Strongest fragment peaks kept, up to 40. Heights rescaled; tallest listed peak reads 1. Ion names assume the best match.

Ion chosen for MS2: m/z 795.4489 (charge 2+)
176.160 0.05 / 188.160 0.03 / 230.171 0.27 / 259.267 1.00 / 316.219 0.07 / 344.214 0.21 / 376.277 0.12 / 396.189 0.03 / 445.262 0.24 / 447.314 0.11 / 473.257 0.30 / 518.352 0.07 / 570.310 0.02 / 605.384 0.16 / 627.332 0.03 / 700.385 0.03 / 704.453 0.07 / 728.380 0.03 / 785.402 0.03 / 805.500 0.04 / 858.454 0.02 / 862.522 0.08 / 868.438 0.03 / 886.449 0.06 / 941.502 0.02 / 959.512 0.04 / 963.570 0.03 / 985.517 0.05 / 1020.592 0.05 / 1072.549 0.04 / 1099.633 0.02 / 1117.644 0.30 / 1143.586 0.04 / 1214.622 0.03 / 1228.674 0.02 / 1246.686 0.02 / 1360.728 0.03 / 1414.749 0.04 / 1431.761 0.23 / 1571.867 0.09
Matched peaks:
m/z 376.277: y1 +K[TMT6plex]
m/z 447.314: y2 +A
m/z 518.352: y3 +A
m/z 605.384: y4 +S
m/z 704.453: y5 +V
m/z 805.500: y6 +T
m/z 862.522: y7 +G
m/z 963.570: y8 +T
m/z 1020.592: y9 +G
m/z 1117.644: y10 +P
m/z 1246.686: y11 +E
m/z 344.214: b1 +[TMT6plex]-N
m/z 473.257: b2 +E
m/z 570.310: b3 +P
m/z 627.332: b4 +G
m/z 728.380: b5 +T
m/z 785.402: b6 +G
m/z 886.449: b7 +T
m/z 985.517: b8 +V
m/z 1072.549: b9 +S
m/z 1143.586: b10 +A
m/z 1214.622: b11 +A
m/z 1099.633: y10-H2O
m/z 1228.674: y11-H2O
m/z 868.438: b7-H2O
m/z 316.219: a1
m/z 445.262: a2
m/z 700.385: a5
m/z 858.454: a7
m/z 230.171: cleaved tag
Sequences that fit:
1. [TMT6plex]-NEPGTGTVSAAK[TMT6plex]: very high, 99%
Monoisotopic mass: 1588.8826 Da; Mass error: +0.4 ppm; Protein: Uncharacterized sugar epimerase YhfK (yhfK, O07609); Position in protein: 157-168; Neutral mass: 1588.883 Da; Order taken from the database: none

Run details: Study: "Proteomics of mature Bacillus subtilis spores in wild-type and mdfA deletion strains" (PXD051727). The sample originates from Bacillus subtilis PY79. Recorded for this sample: strain: PY79; material: mature spores; extract: high pH reversed-phase peptide fraction; fraction: 3. The proteins were cleaved with trypsin. Recorded on Orbitrap Fusion.